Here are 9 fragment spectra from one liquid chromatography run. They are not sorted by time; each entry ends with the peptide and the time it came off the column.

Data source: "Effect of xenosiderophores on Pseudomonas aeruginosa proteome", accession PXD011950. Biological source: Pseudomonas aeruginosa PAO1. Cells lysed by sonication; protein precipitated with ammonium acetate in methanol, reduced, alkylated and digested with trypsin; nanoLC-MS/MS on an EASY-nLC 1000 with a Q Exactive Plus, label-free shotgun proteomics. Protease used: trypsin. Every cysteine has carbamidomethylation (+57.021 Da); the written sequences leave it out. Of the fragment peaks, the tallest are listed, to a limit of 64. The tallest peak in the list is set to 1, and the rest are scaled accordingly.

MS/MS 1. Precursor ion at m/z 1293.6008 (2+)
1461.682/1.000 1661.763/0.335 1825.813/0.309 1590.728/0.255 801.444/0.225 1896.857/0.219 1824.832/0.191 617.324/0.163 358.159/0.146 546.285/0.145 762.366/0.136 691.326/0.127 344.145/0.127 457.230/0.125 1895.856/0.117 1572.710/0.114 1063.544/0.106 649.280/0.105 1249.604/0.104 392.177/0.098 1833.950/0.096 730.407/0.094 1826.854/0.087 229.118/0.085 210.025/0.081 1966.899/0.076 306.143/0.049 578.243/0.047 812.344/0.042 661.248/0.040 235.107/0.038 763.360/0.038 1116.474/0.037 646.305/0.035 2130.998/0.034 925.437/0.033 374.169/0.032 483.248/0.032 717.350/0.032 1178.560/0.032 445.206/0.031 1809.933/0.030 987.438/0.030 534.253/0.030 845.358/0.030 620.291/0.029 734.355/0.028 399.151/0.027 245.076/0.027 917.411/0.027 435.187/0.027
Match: LDEVYAAYAEPDADFDALAAEQAK
Chance of being right: 99%
Fragment annotation: 546.285 y5, 617.324 y6, 730.407 y7, 801.444 y8, 1063.544 y10, 1178.560 y11, 1249.604 y12, 1461.682 y14, 1590.728 y15, 1661.763 y16, 1824.832 y17, 1895.856 y18, 1966.899 y19, 229.118 b2, 358.159 b3, 457.230 b4, 620.291 b5, 691.326 b6, 762.366 b7, 925.437 b8, 1572.710 y15-18, 235.107 internal YA, 245.076 internal DE, 306.143 internal YAA, 344.145 internal DEV, 399.151 internal PDAD, 435.187 internal AYAE, 661.248 internal PDADFD, 1896.857 y18 M+1
Recorded at 118.3 min

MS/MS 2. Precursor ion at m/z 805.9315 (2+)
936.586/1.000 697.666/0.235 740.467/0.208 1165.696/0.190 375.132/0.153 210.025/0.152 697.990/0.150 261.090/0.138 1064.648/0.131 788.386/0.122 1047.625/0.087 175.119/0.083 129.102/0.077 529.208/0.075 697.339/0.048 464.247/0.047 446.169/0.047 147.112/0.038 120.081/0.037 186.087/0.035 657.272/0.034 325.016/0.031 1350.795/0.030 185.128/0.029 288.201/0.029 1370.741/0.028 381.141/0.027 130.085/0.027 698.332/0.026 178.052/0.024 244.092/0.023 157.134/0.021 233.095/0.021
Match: MENATQPVPLIELR
Chance of being right: 99%
Fragment annotation: 175.119 y1, 288.201 y2, 740.467 y6, 936.586 y8, 1064.648 y9, 1165.696 y10, 261.090 b2, 375.132 b3, 446.169 b4, 1047.625 y9-17, 529.208 b5-18, 657.272 b6-18, 233.095 a2, 186.087 internal NA, 244.092 internal EN
Recorded at 103.4 min

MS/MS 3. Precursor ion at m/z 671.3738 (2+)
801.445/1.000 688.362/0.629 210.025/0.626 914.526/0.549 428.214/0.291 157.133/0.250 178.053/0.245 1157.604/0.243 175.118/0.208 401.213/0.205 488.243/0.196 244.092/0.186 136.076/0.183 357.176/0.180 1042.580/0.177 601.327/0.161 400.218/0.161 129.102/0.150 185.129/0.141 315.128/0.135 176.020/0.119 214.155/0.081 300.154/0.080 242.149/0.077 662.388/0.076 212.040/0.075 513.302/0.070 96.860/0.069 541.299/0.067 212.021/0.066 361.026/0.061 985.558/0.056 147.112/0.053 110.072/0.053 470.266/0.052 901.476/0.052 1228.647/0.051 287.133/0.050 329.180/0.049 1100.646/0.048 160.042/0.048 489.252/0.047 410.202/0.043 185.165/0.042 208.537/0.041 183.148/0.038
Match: LADGAILSLSPER
Chance of being right: 99%
Fragment annotation: 175.118 y1, 401.213 y3, 488.243 y4, 601.327 y5, 688.362 y6, 801.445 y7, 914.526 y8, 985.558 y9, 1042.580 y10, 1157.604 y11, 1228.647 y12, 185.129 b2, 300.154 b3, 357.176 b4, 428.214 b5, 541.299 b6, 287.133 y2-17, 410.202 b5-18, 157.133 a2, 329.180 a4, 400.218 a5, 513.302 a6, 242.149 internal GAI, 244.092 internal ADG, 315.128 internal ADGA
Recorded at 97.5 min

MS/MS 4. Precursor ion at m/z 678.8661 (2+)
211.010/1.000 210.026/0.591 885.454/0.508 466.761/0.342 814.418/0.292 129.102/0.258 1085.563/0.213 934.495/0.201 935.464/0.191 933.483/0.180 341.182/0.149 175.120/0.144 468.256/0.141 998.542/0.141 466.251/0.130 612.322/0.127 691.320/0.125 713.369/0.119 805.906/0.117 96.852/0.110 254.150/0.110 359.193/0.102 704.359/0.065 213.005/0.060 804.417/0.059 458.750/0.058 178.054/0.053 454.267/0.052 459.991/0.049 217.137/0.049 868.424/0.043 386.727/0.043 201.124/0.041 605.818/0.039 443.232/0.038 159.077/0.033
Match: GTLSIATTHTQAR
Chance of being right: 99%
Fragment annotation: 175.120 y1, 612.322 y5, 713.369 y6, 814.418 y7, 885.454 y8, 443.232 y8^2, 998.542 y9, 1085.563 y10, 159.077 b2, 359.193 b4, 868.424 y8-17, 254.150 b3-18, 341.182 b4-18, 454.267 b5-18
Recorded at 51.0 min

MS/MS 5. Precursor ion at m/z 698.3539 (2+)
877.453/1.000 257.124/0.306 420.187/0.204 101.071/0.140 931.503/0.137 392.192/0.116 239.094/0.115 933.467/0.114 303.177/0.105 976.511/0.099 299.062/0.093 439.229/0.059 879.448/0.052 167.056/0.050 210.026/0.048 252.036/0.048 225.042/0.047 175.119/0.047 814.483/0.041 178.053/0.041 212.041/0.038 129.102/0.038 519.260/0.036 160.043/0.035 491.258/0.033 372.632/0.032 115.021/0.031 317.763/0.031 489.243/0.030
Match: AGQYVPYKGEQR
Chance of being right: 99%
Fragment annotation: 175.119 y1, 303.177 y2, 489.243 y4, 877.453 y7, 439.229 y7^2, 976.511 y8, 257.124 b3, 420.187 b4, 519.260 b5, 101.071 a2, 392.192 a4, 491.258 a5
Recorded at 48.0 min

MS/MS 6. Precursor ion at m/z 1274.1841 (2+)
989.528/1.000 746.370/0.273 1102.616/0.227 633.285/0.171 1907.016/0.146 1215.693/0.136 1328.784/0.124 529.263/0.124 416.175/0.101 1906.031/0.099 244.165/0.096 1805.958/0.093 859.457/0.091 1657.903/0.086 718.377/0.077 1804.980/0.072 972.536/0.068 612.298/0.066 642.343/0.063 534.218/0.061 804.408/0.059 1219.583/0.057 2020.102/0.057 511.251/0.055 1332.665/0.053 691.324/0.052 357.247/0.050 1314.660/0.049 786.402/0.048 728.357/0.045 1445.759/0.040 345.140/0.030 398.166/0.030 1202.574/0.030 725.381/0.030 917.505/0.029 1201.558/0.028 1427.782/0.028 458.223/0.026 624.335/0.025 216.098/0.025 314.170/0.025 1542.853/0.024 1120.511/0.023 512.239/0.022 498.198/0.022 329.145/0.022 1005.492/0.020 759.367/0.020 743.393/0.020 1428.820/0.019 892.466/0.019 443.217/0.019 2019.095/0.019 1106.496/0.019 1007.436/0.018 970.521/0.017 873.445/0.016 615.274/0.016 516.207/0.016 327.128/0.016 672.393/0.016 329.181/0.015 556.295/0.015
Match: ISQEALTFDDVLLIPGYSEVLPK
Chance of being right: 99%
Fragment annotation: 244.165 y2, 357.247 y3, 672.393 y6, 892.466 y8, 989.528 y9, 1102.616 y10, 1215.693 y11, 1328.784 y12, 1542.853 y14, 1657.903 y15, 1804.980 y16, 1906.031 y17, 2019.095 y18, 329.181 b3, 458.223 b4, 529.263 b5, 642.343 b6, 743.393 b7, 1005.492 b9, 1120.511 b10, 1219.583 b11, 1332.665 b12, 1445.759 b13, 511.251 b5-18, 512.239 b5-17, 624.335 b6-18, 725.381 b7-18, 873.445 b8-17, 1201.558 b11-18, 1314.660 b12-18, 216.098 internal SQ, 314.170 internal EAL, 327.128 internal SQE-18, 329.145 internal QEA, 345.140 internal SQE, 416.175 internal SQEA, 534.218 internal PGYSE, 633.285 internal PGYSEV
Recorded at 127.9 min

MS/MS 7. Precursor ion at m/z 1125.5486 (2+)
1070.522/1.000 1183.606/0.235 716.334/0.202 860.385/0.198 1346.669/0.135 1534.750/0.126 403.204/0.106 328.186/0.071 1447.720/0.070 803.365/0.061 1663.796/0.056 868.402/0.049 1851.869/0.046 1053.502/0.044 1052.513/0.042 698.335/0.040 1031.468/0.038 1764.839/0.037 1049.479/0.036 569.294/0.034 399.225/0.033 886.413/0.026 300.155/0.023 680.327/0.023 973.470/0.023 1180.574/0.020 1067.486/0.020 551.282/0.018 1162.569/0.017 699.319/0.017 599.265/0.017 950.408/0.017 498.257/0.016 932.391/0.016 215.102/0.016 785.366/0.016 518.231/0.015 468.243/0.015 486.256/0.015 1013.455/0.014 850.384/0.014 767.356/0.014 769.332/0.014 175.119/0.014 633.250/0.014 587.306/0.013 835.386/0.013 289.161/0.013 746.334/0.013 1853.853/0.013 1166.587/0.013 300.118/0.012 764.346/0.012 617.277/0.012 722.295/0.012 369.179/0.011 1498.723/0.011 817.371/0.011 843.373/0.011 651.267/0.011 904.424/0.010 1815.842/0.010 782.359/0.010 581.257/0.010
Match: VDLASTESTYLPIGSPTDNNR
Chance of being right: 99%
Fragment annotation: 175.119 y1, 289.161 y2, 403.204 y3, 518.231 y4, 860.385 y8, 973.470 y9, 1070.522 y10, 1183.606 y11, 1346.669 y12, 1663.796 y15, 1764.839 y16, 1851.869 y17, 215.102 b2, 328.186 b3, 399.225 b4, 486.256 b5, 587.306 b6, 904.424 b9, 1067.486 b10, 1180.574 b11, 1447.720 b14, 1534.750 b15, 1052.513 y10-18, 1053.502 y10-17, 1166.587 y11-17, 468.243 b5-18, 569.294 b6-18, 698.335 b7-18, 785.366 b8-18, 886.413 b9-18, 1049.479 b10-18, 1162.569 b11-18, 300.155 internal DLA
Recorded at 106.1 min

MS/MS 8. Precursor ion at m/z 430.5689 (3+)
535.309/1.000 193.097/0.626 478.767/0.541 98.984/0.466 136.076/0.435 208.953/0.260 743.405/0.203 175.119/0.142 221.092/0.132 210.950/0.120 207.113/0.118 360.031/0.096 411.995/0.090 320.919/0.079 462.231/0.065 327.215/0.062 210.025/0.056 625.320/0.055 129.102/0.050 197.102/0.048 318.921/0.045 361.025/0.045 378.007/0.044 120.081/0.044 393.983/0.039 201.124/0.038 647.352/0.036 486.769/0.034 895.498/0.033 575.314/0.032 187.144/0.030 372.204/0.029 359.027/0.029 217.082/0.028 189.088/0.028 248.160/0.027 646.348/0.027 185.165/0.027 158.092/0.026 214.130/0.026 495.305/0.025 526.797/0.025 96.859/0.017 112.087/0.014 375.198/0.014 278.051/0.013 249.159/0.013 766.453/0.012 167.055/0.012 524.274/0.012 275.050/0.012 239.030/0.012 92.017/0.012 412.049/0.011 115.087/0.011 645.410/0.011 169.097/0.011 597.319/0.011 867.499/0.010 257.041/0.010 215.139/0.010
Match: GYLGRPALSAER
Chance of being right: 98%
Fragment annotation: 175.119 y1, 375.198 y3, 462.231 y4, 575.314 y5, 646.348 y6, 743.405 y7, 372.204 y7^2, 478.767 y9^2, 535.309 y10^2, 221.092 b2, 158.092 y1-17, 526.797 y10-17^2, 193.097 a2, 169.097 internal PA, 201.124 internal LS, 214.130 internal GR, 327.215 internal LGR, 112.087 imm. R-17, 136.076 imm. Y
Recorded at 66.5 min

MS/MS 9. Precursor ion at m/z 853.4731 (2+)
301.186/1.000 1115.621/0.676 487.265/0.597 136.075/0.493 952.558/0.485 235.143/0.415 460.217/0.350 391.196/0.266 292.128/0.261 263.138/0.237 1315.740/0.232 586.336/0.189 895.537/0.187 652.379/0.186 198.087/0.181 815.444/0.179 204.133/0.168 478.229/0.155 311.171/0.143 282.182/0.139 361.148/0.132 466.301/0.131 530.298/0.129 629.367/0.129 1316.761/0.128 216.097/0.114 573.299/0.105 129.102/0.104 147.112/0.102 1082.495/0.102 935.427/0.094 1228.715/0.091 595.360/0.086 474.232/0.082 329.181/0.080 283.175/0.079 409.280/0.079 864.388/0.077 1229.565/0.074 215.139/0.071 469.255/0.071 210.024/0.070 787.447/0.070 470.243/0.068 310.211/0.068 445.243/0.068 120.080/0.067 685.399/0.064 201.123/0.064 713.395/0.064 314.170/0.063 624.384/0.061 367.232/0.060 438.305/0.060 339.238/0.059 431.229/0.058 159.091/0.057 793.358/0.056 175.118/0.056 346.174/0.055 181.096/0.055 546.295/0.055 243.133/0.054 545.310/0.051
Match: VYQSIYGPLVVWPGK
Chance of being right: 99%
Fragment annotation: 147.112 y1, 204.133 y2, 301.186 y3, 487.265 y4, 586.336 y5, 685.399 y6, 895.537 y8, 952.558 y9, 1115.621 y10, 1228.715 y11, 1315.740 y12, 263.138 b2, 391.196 b3, 478.229 b4, 129.102 y1-18, 283.175 y3-18, 469.255 y4-18, 470.243 y4-17, 713.395 y13-18^2, 460.217 b4-18, 573.299 b5-18, 235.143 a2, 198.087 internal QS-18, 201.123 internal SI, 216.097 internal QS, 292.128 internal YQ, 310.211 internal PLV, 311.171 internal QSI-18, 329.181 internal QSI, 367.232 internal GPLV, 409.280 internal PLVV, 431.229 internal IYGP, 595.360 internal PLVVW, 136.075 imm. Y, 159.091 imm. W
Recorded at 119.3 min